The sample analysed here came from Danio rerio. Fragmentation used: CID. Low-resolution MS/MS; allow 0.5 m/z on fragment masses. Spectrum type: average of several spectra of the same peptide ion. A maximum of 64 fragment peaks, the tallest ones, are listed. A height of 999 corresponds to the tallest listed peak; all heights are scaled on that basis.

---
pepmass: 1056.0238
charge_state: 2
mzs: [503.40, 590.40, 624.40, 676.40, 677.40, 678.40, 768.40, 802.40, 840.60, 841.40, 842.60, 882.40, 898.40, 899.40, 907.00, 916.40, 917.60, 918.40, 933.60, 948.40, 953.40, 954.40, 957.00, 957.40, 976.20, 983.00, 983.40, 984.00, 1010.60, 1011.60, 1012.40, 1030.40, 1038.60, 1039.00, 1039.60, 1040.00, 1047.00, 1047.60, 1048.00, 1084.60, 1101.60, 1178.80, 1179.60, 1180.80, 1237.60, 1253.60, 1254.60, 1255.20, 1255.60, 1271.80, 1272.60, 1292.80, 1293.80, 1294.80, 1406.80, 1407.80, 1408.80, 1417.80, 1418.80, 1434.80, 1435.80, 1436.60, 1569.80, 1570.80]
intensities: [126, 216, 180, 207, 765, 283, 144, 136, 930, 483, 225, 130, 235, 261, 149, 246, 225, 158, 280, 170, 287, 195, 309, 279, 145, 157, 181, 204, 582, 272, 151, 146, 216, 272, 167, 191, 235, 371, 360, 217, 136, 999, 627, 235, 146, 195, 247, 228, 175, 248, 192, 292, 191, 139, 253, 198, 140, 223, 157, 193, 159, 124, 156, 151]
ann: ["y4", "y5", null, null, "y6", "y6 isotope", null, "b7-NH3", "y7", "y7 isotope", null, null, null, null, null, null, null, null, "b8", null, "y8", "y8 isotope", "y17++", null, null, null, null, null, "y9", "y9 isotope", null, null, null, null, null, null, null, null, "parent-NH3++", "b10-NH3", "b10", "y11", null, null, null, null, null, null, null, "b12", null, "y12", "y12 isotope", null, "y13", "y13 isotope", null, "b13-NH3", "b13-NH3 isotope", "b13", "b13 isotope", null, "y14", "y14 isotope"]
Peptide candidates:
  VVTNQYNNPAGLYSSENIK	0.99
Residues the ladder does not order: T3-Q5, P9-A10, E16-K19